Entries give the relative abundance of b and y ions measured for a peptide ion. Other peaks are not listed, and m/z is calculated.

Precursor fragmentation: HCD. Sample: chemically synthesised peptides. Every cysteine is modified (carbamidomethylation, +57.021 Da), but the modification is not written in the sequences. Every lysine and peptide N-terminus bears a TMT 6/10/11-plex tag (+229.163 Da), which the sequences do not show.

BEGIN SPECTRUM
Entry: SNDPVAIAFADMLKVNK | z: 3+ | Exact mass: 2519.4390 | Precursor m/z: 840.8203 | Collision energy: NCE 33
         mz rel_int (%)  Annotation
    376.276          12          y1
    431.245           3          b2
    473.826           6        y4²⁺
    490.319          12          y2
    530.368           6        y5²⁺
    546.272         100          b3
    589.387          12          y3
    595.888          55        y6²⁺
    653.402           9        y7²⁺
    688.920           6        y8²⁺
    742.393           6          b5
    762.455           6        y9²⁺
    797.973          12       y10²⁺
    813.430          21          b6
    854.515           9       y11²⁺
    890.034           6       y12²⁺
    926.514           9          b7
    946.645           6          y4
    966.537          18       b14²⁺
    988.094          76       y14²⁺
    997.552           6          b8
   1016.071           6       b15²⁺
   1073.093           6       b16²⁺
   1305.797           3          y7
   1330.684           9         b11
END SPECTRUM

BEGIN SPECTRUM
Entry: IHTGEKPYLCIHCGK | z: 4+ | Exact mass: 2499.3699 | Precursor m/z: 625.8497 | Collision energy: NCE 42
         mz rel_int (%)  Annotation
    240.660           6        b2²⁺
    291.184           4        b3²⁺
    297.168           3        y3²⁺
    319.695           2        b4²⁺
    343.254          33          b1
    365.697          23        y4²⁺
    375.566          28        b6³⁺
    376.276          45          y1
    384.216           9        b5²⁺
    407.917          10        b7³⁺
    422.239           2        y5²⁺
    433.297          80          y2
    462.271          14        b8³⁺
    480.313          27          b2
    499.966           4        b9³⁺
    562.845          51        b6²⁺
    581.361           6          b3
    593.328         100          y3
    611.371           5        b7²⁺
    638.382           4          b4
    692.903          23        b8²⁺
    720.048           3       y14³⁺
    730.387          29          y4
    749.445          22        b9²⁺
    767.425          10          b5
    829.460          16       b10²⁺
    843.471           6          y5
    960.515           3       y12²⁺
   1003.501           4          y6
END SPECTRUM

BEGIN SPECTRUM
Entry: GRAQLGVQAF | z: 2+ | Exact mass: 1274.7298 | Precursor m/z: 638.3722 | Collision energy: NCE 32
         mz rel_int (%)  Annotation
    166.086          13          y1
    237.123           6          y2
    365.182           2          y3
    378.240           3        b5²⁺
    406.751           9        b6²⁺
    443.293           1          b2
    456.285          13        b7²⁺
    514.330           2          b3
    520.314         100        b8²⁺
    555.833          46        b9²⁺
    642.388           3          b4
    755.473           4          b5
    812.494           9          b6
    911.562          21          b7
   1039.621          11          b8
   1110.658           3          b9
END SPECTRUM

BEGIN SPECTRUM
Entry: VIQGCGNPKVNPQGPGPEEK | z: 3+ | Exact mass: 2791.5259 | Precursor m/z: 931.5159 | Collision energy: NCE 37
         mz rel_int (%)  Annotation
    329.239         100          b1
    366.210          10        y4²⁺
    376.276          57          y1
    442.323          44          b2
    443.248          20        y6²⁺
    471.758           6        y7²⁺
    505.318          38          y2
    570.381          41          b3
    584.314          23        y9²⁺
    627.403          15          b4
    706.908          64        b9²⁺
    731.414          40          y4
    756.442          30       b10²⁺
    787.433          13          b5
    788.435          24          y5
    813.464          92       b11²⁺
    844.455          11          b6
    861.990           8       b12²⁺
    885.488          75          y6
    918.025          38       y13²⁺
    926.019           7       b13²⁺
    942.509          74          y7
    954.530          18       b14²⁺
    958.498          45          b7
   1070.568           7          y8
   1167.621          56          y9
   1281.664          20         y10
END SPECTRUM

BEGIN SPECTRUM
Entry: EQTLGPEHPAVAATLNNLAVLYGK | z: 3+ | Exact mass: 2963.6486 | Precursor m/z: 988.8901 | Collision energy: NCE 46
         mz rel_int (%)  Annotation
    359.213          35          b1
    376.276          29          y1
    433.297          47          y2
    487.271          47          b2
    561.293          59        b8²⁺
    588.319          87          b3
    596.361          42          y3
    609.819          18        b9²⁺
    645.338          31       b10²⁺
    694.872          14       b11²⁺
    701.403          65          b4
    709.445          28          y4
    730.391           9       b12²⁺
    758.425         100          b5
    808.513          10          y5
    855.477           7          b6
    879.550          10          y6
    984.520          96          b7
   1121.579          21          b8
END SPECTRUM

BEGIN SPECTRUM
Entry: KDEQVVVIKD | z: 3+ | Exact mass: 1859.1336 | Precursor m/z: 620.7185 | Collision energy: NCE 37
         mz rel_int (%)  Annotation
    294.218           5        b1²⁺
    351.731          67        b2²⁺
    352.231          19        y4²⁺
    416.252          39        b3²⁺
    480.282         100        b4²⁺
    491.303          37          y2
    529.816          78        b5²⁺
    579.350          73        b6²⁺
    579.850          39        y8²⁺
    587.428           4          b1
    604.387          39          y3
    628.884          34        b7²⁺
    685.426           6        b8²⁺
    702.455           8          b2
    703.455          40          y4
    802.524          21          y5
    831.498           3          b3
    901.592           6          y6
    959.556           7          b4
   1029.651           2          y7
   1058.625           6          b5
   1157.693           6          b6
   1158.693           7          y8
   1256.761           4          b7
   1273.720           1          y9
   1369.846           2          b8
END SPECTRUM

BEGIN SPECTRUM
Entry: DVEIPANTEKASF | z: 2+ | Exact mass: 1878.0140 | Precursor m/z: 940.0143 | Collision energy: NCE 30
         mz rel_int (%)  Annotation
    345.197          32          b1
    444.266          22          b2
    573.308         100          b3
    597.322           4        y9²⁺
    653.864           1       y10²⁺
    681.413          17          y4
    686.392          97          b4
    778.440          31       b10²⁺
    783.445           3          b5
    810.456           6          y5
    813.959          29       b11²⁺
    854.482           4          b6
    857.475          24       b12²⁺
    911.504           6          y6
    968.525           4          b7
   1025.547           7          y7
   1096.584           5          y8
   1193.636          96          y9
   1198.615           4          b9
   1306.720          12         y10
   1435.763           9         y11
   1534.831           5         y12
END SPECTRUM

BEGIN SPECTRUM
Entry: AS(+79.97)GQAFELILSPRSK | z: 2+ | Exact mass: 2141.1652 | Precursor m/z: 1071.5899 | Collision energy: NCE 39
         mz rel_int (%)  Annotation
    301.207          66          b1
    376.276         100          y1
    463.308          57          y2
    468.206           8          b2
    653.286          12          b4
    716.462          61          y4
    745.451          19       y11²⁺
    803.494          55          y5
    837.991          17       y13²⁺
    916.578          37          y6
   1029.662          34          y7
   1142.746          34          y8
   1271.788          15          y9
   1418.857          17         y10
   1489.894          12         y11
   1674.974          12         y13
END SPECTRUM

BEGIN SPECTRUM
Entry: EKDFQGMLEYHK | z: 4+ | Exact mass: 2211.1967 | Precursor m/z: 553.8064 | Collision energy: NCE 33
         mz rel_int (%)  Annotation
    257.171          22        y2²⁺
    338.703          13        y3²⁺
    358.739           1        b2²⁺
    376.276          25          y1
    403.224           2        y4²⁺
    416.252          11        b3²⁺
    459.766           2        y5²⁺
    489.787           3        b4²⁺
    513.335          21          y2
    553.797         100        y7²⁺
    582.327          25        b6²⁺
    612.983           2       b11³⁺
    647.847          28        b7²⁺
    676.398           8          y3
    691.360           2        y9²⁺
    704.389          15        b8²⁺
    768.910          27        b9²⁺
    805.441           4          y4
    850.442           4       b10²⁺
END SPECTRUM

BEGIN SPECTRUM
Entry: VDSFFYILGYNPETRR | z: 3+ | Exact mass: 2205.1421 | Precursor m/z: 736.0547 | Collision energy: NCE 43
         mz rel_int (%)  Annotation
    166.114           1        y2²⁺
    175.119          52          y1
    216.638          11        y3²⁺
    329.239          13          b1
    329.685           9        y5²⁺
    331.220           2          y2
    386.707           5        y6²⁺
    432.268           7          y3
    444.266          31          b2
    468.238           3        y7²⁺
    496.749           4        y8²⁺
    531.298          39          b3
    553.291           6        y9²⁺
    561.310           2          y4
    609.833           2       y10²⁺
    658.363          10          y5
    678.366          88          b4
    691.365           3       y11²⁺
    772.406           4          y6
    825.434         100          b5
    838.433           2       y13²⁺
    881.949           6       y14²⁺
    988.498          44          b6
    992.491           7          y8
   1101.582          10          b7
   1105.575           5          y9
   1271.687           2          b9
END SPECTRUM